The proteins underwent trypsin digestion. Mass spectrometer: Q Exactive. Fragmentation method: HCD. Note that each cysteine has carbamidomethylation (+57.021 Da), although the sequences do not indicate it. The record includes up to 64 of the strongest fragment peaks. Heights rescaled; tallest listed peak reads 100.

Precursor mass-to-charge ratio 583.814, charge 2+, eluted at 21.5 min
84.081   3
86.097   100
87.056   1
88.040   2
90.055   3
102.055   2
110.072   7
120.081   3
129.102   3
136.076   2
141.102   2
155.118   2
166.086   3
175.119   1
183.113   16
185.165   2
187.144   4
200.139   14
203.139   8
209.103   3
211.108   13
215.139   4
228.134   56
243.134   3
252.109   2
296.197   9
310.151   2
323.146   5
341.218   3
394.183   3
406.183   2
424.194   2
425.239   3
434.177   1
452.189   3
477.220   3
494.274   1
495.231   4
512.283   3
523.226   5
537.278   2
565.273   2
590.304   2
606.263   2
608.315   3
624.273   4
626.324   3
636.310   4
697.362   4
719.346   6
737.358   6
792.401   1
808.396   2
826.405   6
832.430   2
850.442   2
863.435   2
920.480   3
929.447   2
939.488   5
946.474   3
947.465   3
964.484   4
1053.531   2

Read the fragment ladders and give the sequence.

Given a precursor m/z of 583.814 and a charge of 2+, the neutral mass equals 1165.613 Da.

y series, C-terminal end first, starting from the mass of water plus a proton (19.018):
y1 90.055: +71.037 = A
y2 203.139: +113.084 = L/I
y(n) 512.283: +309.144 = an unread stretch
y(n) 626.324: +114.041 = N
y(n) 697.362: +71.038 = A
y(n) 826.405: +129.043 = E
y(n) 939.488: +113.083 = L/I
y(n) 1053.531: +114.043 = N
Last y -> MH+ (whole peptide): 113.09 = L/I

With a proton (1.007) as the starting point, the b ladder from the N-terminus reads:
b2 228.134: +227.127 = tentatively A + R, or L/I + N, or Q + V, order unknown
b3 341.218: +113.084 = L/I
b(n) 792.401: +451.183 = an unread stretch
b(n) 863.435: +71.034 = A
b(n) 964.484: +101.049 = T
Between the last b ion and the whole peptide (MH+ - H2O): 184.13 = tentatively A + L/I, order unknown

Across the two ladders, b 792.401 to the complement of y 512.283: 137.06 = H

So the match is LNIEANHATLA, and its mass works out to 1165.609 Da. Telling L from I takes more than these masses.

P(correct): 0.99
Marked peaks: 90.055 y1, 203.139 y2, 512.283 y5, 626.324 y6, 697.362 y7, 826.405 y8, 939.488 y9, 1053.531 y10, 228.134 b2, 341.218 b3, 792.401 b7, 863.435 b8, 964.484 b9, 494.274 y5-H2O, 608.315 y6-H2O, 808.396 y8-H2O, 211.108 b2-NH3, 946.474 b9-H2O, 947.465 b9-NH3, 200.139 a2, 187.144 int(TL-CO), 209.103 int(HA), 215.139 int(TL), 243.134 int(IE), 252.109 int(NH), 310.151 int(HAT), 323.146 int(ANH), 394.183 int(ANHA), 424.194 int(NHAT), 452.189 int(EANH), 86.097 imm L/I, 87.056 imm N, 102.055 imm E, 110.072 imm H